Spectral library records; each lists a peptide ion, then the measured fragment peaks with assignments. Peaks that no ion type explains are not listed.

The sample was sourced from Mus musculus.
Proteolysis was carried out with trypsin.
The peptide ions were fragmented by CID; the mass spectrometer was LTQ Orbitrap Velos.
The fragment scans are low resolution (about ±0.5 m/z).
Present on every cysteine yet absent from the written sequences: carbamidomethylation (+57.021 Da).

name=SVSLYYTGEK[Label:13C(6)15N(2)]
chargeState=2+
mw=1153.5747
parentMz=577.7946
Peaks
187.05 (9) = b2
256.20 (7) = b3-H2O
274.21 (5) = b3
341.33 (9) = y3
369.32 (10) = b4-H2O
387.44 (3) = b4
442.33 (8) = y4
475.84 (15) = y8-H2O^2
484.68 (12) = y8^2
532.33 (9) = b5-H2O
533.37 (3) = b5-H2O isotope
550.39 (8) = b5
605.38 (36) = y5
606.36 (4) = y5 isotope
695.46 (3) = b6-H2O
768.54 (59) = y6
881.61 (13) = y7
968.62 (100) = y8
969.70 (7) = y8 isotope
982.49 (4) = b9-H2O
1000.61 (3) = b9
END
Confidence: very strong